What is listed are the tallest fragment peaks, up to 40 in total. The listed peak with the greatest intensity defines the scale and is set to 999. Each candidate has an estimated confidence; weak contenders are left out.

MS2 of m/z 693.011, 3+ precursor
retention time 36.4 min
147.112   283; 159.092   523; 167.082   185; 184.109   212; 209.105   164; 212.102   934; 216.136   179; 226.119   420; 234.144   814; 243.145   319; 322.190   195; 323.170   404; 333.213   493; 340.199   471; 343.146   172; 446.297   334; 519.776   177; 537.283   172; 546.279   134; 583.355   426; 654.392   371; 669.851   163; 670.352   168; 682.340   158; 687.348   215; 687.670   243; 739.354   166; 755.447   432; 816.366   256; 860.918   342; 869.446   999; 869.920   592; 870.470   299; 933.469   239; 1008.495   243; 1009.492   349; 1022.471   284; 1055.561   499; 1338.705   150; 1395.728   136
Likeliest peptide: PNKPMNGPGEWNTAHIVSK
Probability: 0.99
Formula: C91H141N27O27S
Monoisotopic mass: 2076.0211 Da
Matched intensity: 63%
Backbone bonds with an ion: 12 of 18
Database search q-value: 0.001
Neutral mass: 2076.011 Da
Peptide ends: one end was not made by the enzyme
Fragment ions:
147.112 → y1
159.092 → Imm-W
184.109 → a2
209.105 → int AH
212.102 → b2
216.136 → y2-H2O
234.144 → y2
243.145 → int NK
322.190 → b3-H2O
323.170 → b3-NH3
333.213 → y3
340.199 → b3
446.297 → y4
519.776 → y9-NH3++
583.355 → y5
654.392 → y6
682.340 → b6
739.354 → b7
755.447 → y7
816.366 → b15++
933.469 → y17++
1022.471 → b10
1055.561 → y9

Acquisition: Sample from Maribacter sp. MAR_2009_72. Conditions of this sample: strain: MAR_2009_72 (DSM 29384); material: cells; medium: HaHa_100V with 0.3 g/L casamino acids; treatment: galactose; dose: 2 g/L; time: harvest at OD600 0.25. Digestion of the proteins employed trypsin. How were the spectra acquired? On Q Exactive HF, using HCD.